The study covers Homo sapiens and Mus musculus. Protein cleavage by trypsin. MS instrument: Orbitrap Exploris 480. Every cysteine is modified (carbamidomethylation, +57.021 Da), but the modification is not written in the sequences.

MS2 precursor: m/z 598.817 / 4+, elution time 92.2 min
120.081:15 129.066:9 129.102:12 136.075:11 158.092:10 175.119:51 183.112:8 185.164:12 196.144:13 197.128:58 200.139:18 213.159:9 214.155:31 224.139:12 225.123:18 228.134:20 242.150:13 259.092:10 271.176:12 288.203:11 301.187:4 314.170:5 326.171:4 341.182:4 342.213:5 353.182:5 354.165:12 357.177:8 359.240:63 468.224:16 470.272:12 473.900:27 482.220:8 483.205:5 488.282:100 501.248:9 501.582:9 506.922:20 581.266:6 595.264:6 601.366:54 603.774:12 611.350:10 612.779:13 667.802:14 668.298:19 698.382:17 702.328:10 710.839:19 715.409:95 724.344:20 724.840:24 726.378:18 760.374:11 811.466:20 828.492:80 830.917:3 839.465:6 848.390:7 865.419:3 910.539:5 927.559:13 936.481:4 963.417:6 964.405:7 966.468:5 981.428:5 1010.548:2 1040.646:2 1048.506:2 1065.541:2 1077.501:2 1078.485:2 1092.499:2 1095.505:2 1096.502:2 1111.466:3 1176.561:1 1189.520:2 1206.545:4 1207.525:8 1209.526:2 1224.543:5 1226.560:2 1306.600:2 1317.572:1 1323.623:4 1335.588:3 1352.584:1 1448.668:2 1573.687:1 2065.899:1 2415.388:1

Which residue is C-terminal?
Residue: arginine (R).

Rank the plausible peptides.
QLEETQHDKDQLVLNIEALR, probability 99%

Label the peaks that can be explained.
{"y1": 175.119, "y2": 288.203, "y3": 359.240, "y4": 488.282, "y5": 601.366, "y5 2+": 301.187, "y6": 715.409, "y7": 828.492, "y8": 927.559, "y9": 1040.646, "b2": 242.150, "b8": 981.428, "b10": 1224.543, "b10 2+": 612.779, "y1-NH3": 158.092, "y2-NH3": 271.176, "y3-NH3": 342.213, "y4-H2O": 470.272, "y6-NH3": 698.382, "y7-NH3": 811.466, "y8-NH3": 910.539, "b2-H2O": 224.139, "b2-NH3": 225.123, "b3-H2O": 353.182, "b3-NH3": 354.165, "b4-H2O": 482.220, "b4-NH3": 483.205, "b7-H2O": 848.390, "b8-H2O": 963.417, "b8-NH3": 964.405, "b9-NH3": 1092.499, "b10-H2O": 1206.545, "b10-NH3": 1207.525, "b10-H2O 2+": 603.774, "b11-NH3": 1335.588, "b11-H2O 2+": 667.802, "b11-NH3 2+": 668.298, "b12-NH3": 1448.668, "b12-H2O 2+": 724.344, "b12-NH3 2+": 724.840, "b14-NH3 2+": 830.917, "a2": 214.155, "int. LV-CO": 185.164, "int. LN-CO": 200.139, "int. LV": 213.159, "int. LN": 228.134, "int. EE": 259.092, "int. IEA": 314.170, "int. DQL": 357.177}

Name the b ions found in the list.
b2, b8 and b10.